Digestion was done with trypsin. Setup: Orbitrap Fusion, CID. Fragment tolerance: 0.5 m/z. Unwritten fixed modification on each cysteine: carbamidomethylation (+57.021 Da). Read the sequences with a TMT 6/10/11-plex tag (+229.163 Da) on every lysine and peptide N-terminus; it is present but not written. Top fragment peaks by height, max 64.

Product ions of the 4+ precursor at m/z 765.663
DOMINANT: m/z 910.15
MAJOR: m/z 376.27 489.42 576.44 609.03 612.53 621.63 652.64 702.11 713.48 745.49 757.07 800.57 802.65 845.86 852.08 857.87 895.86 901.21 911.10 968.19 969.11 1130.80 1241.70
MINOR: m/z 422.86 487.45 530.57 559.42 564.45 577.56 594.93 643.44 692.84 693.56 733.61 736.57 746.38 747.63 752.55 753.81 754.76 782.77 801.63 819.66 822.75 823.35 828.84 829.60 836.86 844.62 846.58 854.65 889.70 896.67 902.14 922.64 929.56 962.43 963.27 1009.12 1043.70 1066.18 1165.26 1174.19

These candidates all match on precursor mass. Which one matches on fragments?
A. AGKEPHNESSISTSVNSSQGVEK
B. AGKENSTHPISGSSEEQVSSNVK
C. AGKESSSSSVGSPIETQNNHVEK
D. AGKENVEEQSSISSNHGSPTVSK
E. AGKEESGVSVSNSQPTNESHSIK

Answer: E
How many b and y ions does each candidate match? 10 for A, 9 for B, 10 for C, 7 for D and 32 for E.

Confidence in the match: 99%
Annotated peaks:
376.27: y1 +K
489.42: y2 +I
576.44: y3 +S
713.48: y4 +H
800.57: y5 +S
929.56: y6 +E
1043.70: y7 +N
1241.70: y9 +PT
621.63: y9++
922.64: y15++
782.77: y20+++
844.62: b4
422.86: b4++
487.45: b5++ +E
609.03: b8++ +SGV
652.64: b9++ +S
702.11: b10++ +V
745.49: b11++ +S
802.65: b12++ +N
910.15: b14++ +SQ
1009.12: b16++ +PT
1066.18: b17++ +N
1130.80: b18++ +E
1174.19: b19++ +S
736.57: b11-H2O++
901.21: b14-H2O++
1165.26: b19-H2O++
559.42: y3-NH3 or b7++
577.56: y3 isotope
801.63: y5 isotope